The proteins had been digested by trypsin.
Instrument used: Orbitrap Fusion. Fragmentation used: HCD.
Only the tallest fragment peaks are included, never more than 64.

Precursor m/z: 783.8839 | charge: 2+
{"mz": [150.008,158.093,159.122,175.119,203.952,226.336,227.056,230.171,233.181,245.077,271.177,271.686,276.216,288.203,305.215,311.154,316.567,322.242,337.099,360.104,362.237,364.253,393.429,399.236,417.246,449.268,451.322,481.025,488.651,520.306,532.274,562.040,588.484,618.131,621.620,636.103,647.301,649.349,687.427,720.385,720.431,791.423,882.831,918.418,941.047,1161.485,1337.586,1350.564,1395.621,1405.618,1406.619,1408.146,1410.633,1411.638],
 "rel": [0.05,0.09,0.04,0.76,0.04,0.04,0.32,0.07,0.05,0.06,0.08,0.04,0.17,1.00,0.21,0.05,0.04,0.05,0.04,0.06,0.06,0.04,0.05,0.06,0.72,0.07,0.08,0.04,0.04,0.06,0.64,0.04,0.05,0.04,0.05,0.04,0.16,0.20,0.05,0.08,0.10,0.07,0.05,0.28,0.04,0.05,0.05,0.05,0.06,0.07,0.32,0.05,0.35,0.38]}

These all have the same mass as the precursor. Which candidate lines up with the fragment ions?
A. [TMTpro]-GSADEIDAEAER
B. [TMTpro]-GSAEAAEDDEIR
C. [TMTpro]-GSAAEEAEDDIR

B ([TMTpro]-GSAEAAEDDEIR). Matched b and y ions per candidate: 4 for A, 12 for B and 7 for C.

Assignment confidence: 99%
Peak annotations: y1 175.119, y2 288.203, y3 417.246, y4 532.274, y5 647.301, y8 918.418, b1 362.237, b2 449.268, b3 520.306, b4 649.349, b5 720.385, b6 791.423, y1-NH3 158.093, y2-NH3 271.177, y3-H2O 399.236, int(ED) 245.077, int(EDD) 360.104, cleaved tag 305.215